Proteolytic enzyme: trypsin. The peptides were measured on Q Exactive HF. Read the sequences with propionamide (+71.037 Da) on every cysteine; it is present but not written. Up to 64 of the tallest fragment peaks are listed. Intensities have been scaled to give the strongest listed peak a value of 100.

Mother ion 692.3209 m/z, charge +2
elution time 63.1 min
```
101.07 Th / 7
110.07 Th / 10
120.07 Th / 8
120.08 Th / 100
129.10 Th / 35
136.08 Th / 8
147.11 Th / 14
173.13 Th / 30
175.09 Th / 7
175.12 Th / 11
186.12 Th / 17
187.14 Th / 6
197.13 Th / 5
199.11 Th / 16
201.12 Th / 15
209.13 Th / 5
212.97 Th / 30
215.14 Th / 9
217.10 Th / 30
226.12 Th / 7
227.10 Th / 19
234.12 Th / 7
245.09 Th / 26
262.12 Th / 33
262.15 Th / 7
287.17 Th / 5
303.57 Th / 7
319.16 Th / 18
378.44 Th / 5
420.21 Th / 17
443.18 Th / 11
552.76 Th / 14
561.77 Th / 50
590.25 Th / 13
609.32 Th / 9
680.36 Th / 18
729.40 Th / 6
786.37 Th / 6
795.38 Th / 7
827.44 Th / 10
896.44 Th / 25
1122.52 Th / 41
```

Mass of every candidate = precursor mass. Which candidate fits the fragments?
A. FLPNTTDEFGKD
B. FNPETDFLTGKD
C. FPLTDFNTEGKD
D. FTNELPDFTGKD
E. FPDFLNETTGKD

FNPETDFLTGKD (B).

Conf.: high, 99%
Fragment matches:
y3 319.16
y4 420.21
y6 680.36
y7 795.38
y8 896.44
y10^2 561.77
b2 262.12
b10 1122.52
y10-18^2 552.76
b2-17 245.09
a2 234.12
int GK 186.12
int LT-28 187.14
int LT-18 197.13
int PE-28 199.11
int LT 215.14
int PE 227.10
int TGK 287.17
int PETD 443.18
int PETDF 590.25
imm F 120.08